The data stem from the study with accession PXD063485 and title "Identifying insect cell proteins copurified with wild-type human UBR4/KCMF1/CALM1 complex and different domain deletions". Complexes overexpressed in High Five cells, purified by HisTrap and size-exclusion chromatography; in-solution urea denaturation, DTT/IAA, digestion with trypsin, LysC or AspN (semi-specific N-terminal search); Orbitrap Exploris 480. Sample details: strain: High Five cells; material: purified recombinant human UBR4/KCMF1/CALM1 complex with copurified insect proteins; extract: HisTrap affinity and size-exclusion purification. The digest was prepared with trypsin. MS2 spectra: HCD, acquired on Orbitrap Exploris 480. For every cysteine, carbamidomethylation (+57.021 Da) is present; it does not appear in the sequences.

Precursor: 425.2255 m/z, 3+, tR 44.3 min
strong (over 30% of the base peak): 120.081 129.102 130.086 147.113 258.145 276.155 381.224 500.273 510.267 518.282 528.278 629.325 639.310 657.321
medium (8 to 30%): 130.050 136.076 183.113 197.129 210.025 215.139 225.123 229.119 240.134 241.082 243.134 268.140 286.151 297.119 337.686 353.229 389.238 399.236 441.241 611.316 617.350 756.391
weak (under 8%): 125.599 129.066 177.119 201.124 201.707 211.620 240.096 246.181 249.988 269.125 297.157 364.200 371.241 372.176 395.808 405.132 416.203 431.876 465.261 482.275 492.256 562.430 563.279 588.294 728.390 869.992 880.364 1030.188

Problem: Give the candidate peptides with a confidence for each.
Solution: ERLEEVEIEK
P(correct): 99%
Other contenders: -

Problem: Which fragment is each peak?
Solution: 657.321 is b5+ | 147.113 is y1+ | 129.102 is y1-H2O+ | 518.282 is y4+ | 258.145 is y2-H2O+ | 500.273 is y4-H2O+ | 528.278 is b4+ | 130.086 is y1-NH3+ | 276.155 is y2+ | 639.310 is b5-H2O+ | 381.224 is b3-H2O+ | 510.267 is b4-H2O+ | 629.325 is a5+ | 389.238 is y3+ | 268.140 is b2-H2O+ | 617.350 is y5+ | 215.139 is internal LE-CO | 286.151 is b2+ | 243.134 is internal LE | 229.119 is internal EV | 399.236 is b3+ | 756.391 is b6+ | 225.123 is internal LE-H2O | 269.125 is b2-NH3+ | 201.124 is internal EV-CO | 371.241 is a3+ | 728.390 is y6-H2O+ | 372.176 is internal LEE

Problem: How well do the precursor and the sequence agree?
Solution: The calculated m/z is 425.2260, so the error is -1.2 ppm.

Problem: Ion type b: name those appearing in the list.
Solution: b2, b3, b4, b5 and b6.